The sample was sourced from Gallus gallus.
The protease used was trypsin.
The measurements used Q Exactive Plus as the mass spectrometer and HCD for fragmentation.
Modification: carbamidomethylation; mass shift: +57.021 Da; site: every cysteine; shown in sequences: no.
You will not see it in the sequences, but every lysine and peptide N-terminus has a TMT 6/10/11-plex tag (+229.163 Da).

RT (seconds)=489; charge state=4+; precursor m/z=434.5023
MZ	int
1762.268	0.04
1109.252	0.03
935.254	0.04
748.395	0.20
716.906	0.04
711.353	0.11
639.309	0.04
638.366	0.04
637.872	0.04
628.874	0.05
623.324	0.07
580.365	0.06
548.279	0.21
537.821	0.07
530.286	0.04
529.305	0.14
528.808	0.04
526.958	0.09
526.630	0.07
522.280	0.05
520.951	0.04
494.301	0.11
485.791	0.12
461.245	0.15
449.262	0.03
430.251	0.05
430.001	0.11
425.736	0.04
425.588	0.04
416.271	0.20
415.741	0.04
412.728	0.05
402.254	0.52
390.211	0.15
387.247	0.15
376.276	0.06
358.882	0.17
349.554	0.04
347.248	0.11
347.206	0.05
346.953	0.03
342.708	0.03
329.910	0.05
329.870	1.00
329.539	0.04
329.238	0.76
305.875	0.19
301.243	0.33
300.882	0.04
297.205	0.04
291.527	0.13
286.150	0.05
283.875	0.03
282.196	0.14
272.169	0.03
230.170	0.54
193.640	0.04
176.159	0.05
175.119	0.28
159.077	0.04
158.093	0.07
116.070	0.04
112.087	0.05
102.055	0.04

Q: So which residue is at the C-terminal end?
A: Arginine (R)

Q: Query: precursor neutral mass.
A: The m/z less the proton mass (1.00728), all multiplied by 4, is 1733.980 Da.

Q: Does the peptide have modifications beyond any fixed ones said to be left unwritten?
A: None.

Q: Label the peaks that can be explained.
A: E immonium (102.055) | R-17 immonium (112.087) | y1-17 (158.093) | int. SA (159.077) | y1 (175.119) | b1(2+) (193.640) | cleaved tag (230.170) | y2-17 (286.150) | b3(3+) (291.527) | b4(3+) (329.870) | b5(3+) (358.882) | y3 (390.211) | b7(3+) (425.588) | precursor-18(4+) (430.001) | precursor-17(4+) (430.251) | b8(3+) (449.262) | y4 (461.245) | b4-17(2+) (485.791) | b4(2+) (494.301) | b5-18(2+) (528.808) | b5-17(2+) (529.305) | b5(2+) (537.821) | y5 (548.279) | b7-18(2+) (628.874) | b7(2+) (637.872) | b9(2+) (716.906) | y7 (748.395)

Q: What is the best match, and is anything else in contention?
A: RKEDSLSASQR
Confidence: very high

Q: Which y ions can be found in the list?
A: y1, y3, y4, y5 and y7.

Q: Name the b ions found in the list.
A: b1, b3, b4, b5, b7, b8 and b9.

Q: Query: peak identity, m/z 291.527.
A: At m/z 291.527: b3(3+), corresponding to the first 3 residues (RKE), charge 3+.